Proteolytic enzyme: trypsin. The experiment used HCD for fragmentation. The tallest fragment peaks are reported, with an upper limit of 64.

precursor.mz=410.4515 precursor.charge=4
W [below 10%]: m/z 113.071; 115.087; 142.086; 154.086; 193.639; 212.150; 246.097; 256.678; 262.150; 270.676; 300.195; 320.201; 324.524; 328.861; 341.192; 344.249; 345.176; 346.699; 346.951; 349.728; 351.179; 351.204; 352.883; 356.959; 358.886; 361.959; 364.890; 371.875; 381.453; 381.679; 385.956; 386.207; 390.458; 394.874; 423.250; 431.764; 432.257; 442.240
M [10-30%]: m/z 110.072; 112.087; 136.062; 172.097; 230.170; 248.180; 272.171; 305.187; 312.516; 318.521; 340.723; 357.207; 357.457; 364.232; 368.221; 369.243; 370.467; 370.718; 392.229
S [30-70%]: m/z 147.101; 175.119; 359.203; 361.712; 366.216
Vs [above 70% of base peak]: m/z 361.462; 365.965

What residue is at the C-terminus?
Arginine, symbol R.

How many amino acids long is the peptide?
Residues: 11.

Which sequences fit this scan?
[TMT6plex]-RPGS[Phospho]VHRT[Phospho]PSR
Est. probability: 98%

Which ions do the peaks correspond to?
175.119 y1
262.150 y2
359.203 y3
193.639 b1++
270.676 b3++
341.192 y3-H2O
442.240 y4-H3PO4
305.187 b4-H3PO4++
423.250 b6-H3PO4++
385.956 precursor-H3PO4++++
110.072 imm. H
112.087 imm. R-NH3
230.170 tag ion
386.207 precursor-H3PO4++++ 13C

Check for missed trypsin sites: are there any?
The chain stayed uncut after R7, which makes 1.

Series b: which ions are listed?
b1 and b3.